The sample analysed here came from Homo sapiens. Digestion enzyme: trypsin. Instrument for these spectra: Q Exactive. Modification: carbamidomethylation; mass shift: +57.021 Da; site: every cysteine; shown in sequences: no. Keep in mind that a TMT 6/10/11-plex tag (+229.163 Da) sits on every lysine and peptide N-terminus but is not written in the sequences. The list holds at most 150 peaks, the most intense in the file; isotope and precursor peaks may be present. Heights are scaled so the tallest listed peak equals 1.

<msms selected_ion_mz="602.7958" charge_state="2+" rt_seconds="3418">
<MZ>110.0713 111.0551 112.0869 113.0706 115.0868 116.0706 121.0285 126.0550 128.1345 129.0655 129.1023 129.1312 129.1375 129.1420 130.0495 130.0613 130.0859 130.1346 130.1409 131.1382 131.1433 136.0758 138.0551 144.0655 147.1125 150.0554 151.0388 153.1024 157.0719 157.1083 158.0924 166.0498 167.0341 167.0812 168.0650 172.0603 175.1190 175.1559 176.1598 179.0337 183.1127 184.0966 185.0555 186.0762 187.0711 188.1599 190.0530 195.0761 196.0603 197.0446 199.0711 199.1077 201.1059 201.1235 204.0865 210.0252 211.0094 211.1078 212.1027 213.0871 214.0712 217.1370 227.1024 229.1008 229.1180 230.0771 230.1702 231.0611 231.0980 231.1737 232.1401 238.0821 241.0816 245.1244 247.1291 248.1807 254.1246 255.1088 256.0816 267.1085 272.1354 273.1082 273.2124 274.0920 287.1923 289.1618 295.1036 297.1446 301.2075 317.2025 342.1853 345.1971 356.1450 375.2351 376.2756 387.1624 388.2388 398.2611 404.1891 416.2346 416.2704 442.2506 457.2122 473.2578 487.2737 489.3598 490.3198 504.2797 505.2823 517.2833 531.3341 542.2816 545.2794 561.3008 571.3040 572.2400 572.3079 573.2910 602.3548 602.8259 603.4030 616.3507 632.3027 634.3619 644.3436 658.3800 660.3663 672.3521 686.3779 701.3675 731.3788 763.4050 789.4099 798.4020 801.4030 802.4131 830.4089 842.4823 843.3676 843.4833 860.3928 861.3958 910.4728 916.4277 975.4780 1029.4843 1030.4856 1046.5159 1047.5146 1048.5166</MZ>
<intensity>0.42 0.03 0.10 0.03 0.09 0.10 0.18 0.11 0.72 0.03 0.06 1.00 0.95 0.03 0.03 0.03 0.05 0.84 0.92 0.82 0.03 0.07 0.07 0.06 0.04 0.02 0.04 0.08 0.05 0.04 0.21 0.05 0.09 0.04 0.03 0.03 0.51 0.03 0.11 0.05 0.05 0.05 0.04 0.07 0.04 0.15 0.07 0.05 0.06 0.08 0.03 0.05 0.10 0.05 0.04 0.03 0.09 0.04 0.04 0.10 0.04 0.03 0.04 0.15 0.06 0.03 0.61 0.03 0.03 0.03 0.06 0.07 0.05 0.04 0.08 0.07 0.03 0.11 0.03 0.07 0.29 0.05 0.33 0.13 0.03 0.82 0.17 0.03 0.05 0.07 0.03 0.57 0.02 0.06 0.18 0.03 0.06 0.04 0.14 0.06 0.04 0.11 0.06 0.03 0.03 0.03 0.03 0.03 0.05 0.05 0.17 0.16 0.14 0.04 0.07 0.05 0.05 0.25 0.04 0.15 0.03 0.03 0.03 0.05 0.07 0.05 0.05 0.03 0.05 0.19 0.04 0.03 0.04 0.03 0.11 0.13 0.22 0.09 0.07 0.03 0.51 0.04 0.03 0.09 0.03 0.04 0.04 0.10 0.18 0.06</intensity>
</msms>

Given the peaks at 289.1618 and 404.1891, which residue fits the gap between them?
gap=115.0273; residue=asparagine (N) with deamidation; residue mass=115.0269

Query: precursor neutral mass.
The neutral mass is 1203.577 Da, from (m/z − 1.00728) × 2.

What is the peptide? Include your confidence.
DPMIDN(deam)NR [near certain]

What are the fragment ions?
y(1) at 175.1190, y(2) at 289.1618, y(3) at 404.1891, y(5) at 632.3027, y(7) at 860.3928, b(1) at 345.1971, b(2) at 442.2506, b(3) at 573.2910, b(4) at 686.3779, b(5) at 801.4030, b(6) at 916.4277, y(1)-H2O at 157.1083, y(1)-NH3 at 158.0924, y(2)-NH3 at 272.1354, y(3)-NH3 at 387.1624, y(7)-NH3 at 843.3676, a(1) at 317.2025, a(4) at 658.3800, internal PMI at 342.1853, internal PMID at 457.2122, internal PMIDN(deam) at 572.2400, R-NH3 immonium at 112.0869, intact tag at 230.1702, tag reporter at 128.1345, tag reporter at 129.1312, tag reporter at 129.1375, tag reporter at 129.1420, tag reporter at 130.1346, tag reporter at 130.1409, tag reporter at 131.1382, tag reporter at 131.1433, intact tag 13C at 231.1737, y(7) 13C at 861.3958